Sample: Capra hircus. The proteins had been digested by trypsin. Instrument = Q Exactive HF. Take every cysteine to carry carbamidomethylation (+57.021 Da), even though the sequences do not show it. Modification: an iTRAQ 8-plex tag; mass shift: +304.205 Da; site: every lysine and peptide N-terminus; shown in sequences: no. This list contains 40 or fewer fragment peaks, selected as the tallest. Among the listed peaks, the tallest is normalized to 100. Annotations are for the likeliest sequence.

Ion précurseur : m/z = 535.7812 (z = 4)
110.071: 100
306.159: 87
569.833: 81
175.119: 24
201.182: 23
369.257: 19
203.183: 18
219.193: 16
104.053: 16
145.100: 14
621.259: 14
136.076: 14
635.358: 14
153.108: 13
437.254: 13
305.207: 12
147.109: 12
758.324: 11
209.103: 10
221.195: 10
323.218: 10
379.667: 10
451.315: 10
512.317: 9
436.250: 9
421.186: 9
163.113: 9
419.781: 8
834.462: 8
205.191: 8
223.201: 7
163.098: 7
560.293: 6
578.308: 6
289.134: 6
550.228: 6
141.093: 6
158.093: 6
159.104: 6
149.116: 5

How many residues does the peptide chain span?
13 residues in total.

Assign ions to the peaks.
  175.12 y1
  306.16 y2
  421.19 y3
  550.23 y4
  621.26 y5
  758.32 y6
  379.67 y6²⁺
  369.26 b1²⁺
  419.78 b2²⁺
  512.32 b4²⁺
  569.83 b5²⁺
  635.36 b6²⁺
  158.09 y1-NH3
  289.13 y2-NH3
  209.10 int. HA
  104.05 M immonium
  110.07 H immonium

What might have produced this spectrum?
KTANDMIHAEN(+0.98)MR
Match confidence: 0.99